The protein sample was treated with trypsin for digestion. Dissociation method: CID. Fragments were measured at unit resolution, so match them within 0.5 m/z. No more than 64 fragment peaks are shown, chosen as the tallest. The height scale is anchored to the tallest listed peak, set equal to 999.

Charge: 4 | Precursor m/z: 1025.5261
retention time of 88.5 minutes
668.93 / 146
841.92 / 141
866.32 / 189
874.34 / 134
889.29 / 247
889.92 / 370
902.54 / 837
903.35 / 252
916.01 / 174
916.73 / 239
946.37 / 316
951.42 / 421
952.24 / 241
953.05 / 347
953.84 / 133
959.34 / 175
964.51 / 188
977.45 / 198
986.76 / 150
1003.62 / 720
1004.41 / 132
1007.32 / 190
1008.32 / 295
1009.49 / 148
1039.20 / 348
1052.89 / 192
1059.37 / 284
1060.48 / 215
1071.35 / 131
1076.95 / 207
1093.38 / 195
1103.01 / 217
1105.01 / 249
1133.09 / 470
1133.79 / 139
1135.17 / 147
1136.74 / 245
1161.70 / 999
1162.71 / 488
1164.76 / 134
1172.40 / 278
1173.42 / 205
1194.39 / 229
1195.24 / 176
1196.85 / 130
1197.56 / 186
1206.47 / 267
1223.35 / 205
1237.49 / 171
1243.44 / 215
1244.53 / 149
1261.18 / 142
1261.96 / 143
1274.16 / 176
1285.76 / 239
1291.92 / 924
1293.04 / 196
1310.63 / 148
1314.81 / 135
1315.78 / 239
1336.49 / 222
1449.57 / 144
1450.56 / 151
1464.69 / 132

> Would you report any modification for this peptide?
Yes, record carbamidomethylation on C5.

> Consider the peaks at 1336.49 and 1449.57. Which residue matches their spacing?
Peak-to-peak difference 113.08; matches leucine or isoleucine (L/I), residue mass 113.08.

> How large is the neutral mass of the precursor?
By the relation M = (m/z − 1.00728) × 4, M is 4098.075 Da.

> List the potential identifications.
- LLYEC[+57.0215]NPVAYIIEQAGGMATTGTQPVLDVKPESIHQR (99%)

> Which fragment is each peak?
  866.32 y7+
  902.54 y16++
  953.05 y17++
  1003.62 y18++
  1039.20 y19++
  1133.09 y21++
  1161.70 y22++
  1261.18 y24++
  1291.92 b24++ or y35+++
  1336.49 b11+
  1449.57 b12+
  1450.56 b12+ M+1

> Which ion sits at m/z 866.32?
The ion observed at m/z 866.32 is y7+. It represents the last 7 residues (PESIHQR), charge 1+.

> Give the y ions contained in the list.
y7, y16, y17, y18, y19, y21, y22 and y24.

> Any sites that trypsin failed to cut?
It has none.